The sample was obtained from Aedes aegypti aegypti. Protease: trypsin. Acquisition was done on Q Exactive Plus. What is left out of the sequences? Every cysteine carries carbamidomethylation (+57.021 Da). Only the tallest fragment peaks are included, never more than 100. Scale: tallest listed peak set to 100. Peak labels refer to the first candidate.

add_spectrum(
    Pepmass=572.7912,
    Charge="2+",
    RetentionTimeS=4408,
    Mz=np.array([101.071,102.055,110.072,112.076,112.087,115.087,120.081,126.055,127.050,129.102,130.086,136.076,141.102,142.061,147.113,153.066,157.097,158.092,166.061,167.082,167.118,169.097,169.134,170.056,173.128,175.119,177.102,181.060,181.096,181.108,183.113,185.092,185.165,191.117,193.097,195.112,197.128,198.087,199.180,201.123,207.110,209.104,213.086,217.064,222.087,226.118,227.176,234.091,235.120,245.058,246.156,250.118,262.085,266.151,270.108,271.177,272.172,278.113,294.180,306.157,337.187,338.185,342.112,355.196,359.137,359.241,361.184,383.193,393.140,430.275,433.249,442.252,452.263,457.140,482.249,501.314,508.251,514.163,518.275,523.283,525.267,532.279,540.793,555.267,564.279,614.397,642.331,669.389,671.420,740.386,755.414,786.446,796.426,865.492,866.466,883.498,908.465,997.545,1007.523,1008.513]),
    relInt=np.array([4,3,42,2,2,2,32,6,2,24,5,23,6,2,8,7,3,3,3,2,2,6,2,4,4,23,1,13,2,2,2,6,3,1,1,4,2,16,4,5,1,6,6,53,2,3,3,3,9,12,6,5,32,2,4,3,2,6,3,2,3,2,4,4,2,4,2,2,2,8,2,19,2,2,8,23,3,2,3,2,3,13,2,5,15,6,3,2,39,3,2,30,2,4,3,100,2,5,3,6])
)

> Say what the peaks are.
175.119: y1, 246.156: y2, 359.241: y3, 430.275: y4, 501.314: y5, 614.397: y6, 671.420: y7, 786.446: y8, 883.498: y9, 442.252: y9²⁺, 997.545: y10, 262.085: b2, 359.137: b3, 158.092: y1-NH3, 865.492: y9-H2O, 866.466: y9-NH3, 433.249: y9-H2O²⁺, 198.087: b2-CH4SO, 245.058: b2-NH3, 342.112: b3-NH3, 457.140: b4-NH3, 514.163: b5-NH3, 234.091: a2, 540.793: precursor-CH4SO²⁺, 564.279: precursor-NH3²⁺, 185.092: internal-PD-CO, 213.086: internal-PD, 270.108: internal-PDG, 383.193: internal-PDGL, 525.267: internal-PDGLAA, 112.087: Imm-R-NH3

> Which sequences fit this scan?
M[Oxidation]NPDGLAALAR 99%

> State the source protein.
V-type proton ATPase subunit (AaeL_AAEL011025, Q16RB4), residues 244 to 254.

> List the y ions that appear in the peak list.
y1, y2, y3, y4, y5, y6, y7, y8, y9 and y10.

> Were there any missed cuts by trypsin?
Zero missed sites.